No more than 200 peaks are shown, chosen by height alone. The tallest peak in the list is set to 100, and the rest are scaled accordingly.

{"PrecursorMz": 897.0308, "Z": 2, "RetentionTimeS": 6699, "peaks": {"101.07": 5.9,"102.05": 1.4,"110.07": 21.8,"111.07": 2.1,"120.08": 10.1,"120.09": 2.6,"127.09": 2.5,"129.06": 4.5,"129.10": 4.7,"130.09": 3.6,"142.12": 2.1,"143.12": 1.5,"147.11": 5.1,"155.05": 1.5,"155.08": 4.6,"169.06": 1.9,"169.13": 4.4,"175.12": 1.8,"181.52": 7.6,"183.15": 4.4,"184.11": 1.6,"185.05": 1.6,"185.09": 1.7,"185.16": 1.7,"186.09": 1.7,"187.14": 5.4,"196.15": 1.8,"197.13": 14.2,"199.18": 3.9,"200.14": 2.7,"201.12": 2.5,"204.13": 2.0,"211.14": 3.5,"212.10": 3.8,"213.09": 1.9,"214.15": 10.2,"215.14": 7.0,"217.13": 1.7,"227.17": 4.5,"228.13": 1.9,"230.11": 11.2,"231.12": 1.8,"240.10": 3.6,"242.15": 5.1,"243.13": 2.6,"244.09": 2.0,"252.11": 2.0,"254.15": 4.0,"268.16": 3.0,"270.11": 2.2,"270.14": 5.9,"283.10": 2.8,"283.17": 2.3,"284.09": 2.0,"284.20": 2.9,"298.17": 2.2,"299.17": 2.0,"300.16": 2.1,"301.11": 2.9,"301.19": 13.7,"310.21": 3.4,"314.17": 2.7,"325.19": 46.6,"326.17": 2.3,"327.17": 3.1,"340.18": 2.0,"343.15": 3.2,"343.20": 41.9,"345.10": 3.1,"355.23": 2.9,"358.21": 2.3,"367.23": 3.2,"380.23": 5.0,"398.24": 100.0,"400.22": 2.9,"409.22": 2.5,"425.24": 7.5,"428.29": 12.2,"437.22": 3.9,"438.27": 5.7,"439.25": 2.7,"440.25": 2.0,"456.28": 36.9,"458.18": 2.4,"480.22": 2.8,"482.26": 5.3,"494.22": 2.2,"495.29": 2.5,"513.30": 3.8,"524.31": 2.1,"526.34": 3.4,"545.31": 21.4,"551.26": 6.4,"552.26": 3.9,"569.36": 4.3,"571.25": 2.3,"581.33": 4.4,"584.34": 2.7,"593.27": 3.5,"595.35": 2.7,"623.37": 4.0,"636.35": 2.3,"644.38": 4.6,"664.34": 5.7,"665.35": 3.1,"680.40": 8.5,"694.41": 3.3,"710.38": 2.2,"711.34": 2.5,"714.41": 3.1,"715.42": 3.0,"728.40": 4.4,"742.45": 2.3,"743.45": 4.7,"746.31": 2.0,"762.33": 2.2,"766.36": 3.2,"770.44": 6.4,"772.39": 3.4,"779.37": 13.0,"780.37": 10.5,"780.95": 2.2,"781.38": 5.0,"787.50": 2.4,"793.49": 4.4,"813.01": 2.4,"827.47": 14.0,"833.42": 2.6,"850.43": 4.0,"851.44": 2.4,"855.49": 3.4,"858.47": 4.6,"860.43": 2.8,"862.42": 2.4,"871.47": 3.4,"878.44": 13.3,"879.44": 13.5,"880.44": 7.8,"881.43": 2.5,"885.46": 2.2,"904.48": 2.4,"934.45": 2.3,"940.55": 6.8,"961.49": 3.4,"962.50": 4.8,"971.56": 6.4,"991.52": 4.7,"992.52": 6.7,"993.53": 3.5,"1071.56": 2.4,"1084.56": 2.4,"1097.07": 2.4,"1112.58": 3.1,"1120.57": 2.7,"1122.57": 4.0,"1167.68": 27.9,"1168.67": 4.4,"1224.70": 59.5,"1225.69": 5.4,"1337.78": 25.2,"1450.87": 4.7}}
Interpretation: ITQIIGPVLDVVFPPGK [high, 99%]
PTMs: none | Formula: C86H141N19O22 | Theoretical neutral mass: 1792.0499 Da | Error: -1.6 ppm | Matched intensity: 58% | Observed mass: 1792.047 Da
Identified fragments: y1 (147.11) | y2 (204.13) | y3 (301.19) | y4 (398.24) | y5 (545.31) | y6 (644.38) | y7 (743.45) | y8 (858.47) | y9 (971.56) | y11 (1167.68) | y11 2+ (584.34) | y12 (1224.70) | y13 (1337.78) | y14 (1450.87) | b2 (215.14) | b3 (343.20) | b4 (456.28) | b5 (569.36) | y1-H2O (129.10) | y1-NH3 (130.09) | y3-H2O (283.17) | y4-H2O (380.23) | y15-H2O 2+ (780.95) | b2-H2O (197.13) | b3-H2O (325.19) | b3-NH3 (326.17) | b4-H2O (438.27) | b4-NH3 (439.25) | a2 (187.14) | a4 (428.29) | internal GP-CO (127.09) | internal GP (155.08) | internal II-CO (199.18) | internal TQ-H2O (212.10) | internal QI-CO (214.15) | internal II (227.17) | internal TQ (230.11) | internal QI (242.15) | internal GPV (254.15) | internal IGP (268.16) | internal IIG (284.20) | internal PVL (310.21) | internal DVV (314.17) | internal QII (355.23) | internal IGPV (367.23) | internal PVLD (425.24) | internal PVLDVV (623.37) | immonium Q (101.07) | immonium F (120.08)

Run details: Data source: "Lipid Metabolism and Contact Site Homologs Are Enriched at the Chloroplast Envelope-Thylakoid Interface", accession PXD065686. The sample was obtained from Lathyrus oleraceus. The study asks how lipids move from the chloroplast envelope to the thylakoid membrane, testing for direct membrane contacts. Pea chloroplast membranes were split into inner envelope and thylakoid fractions and then separated on continuous sucrose gradients. Serial gradient fractions were profiled by proteomics to find proteins enriched in an intermediate-density membrane population. Recorded for this sample: material: chloroplast membrane fraction; extract: sucrose gradient membrane fraction, in-gel tryptic digest. The protease here was trypsin. The instrument used was Orbitrap Eclipse.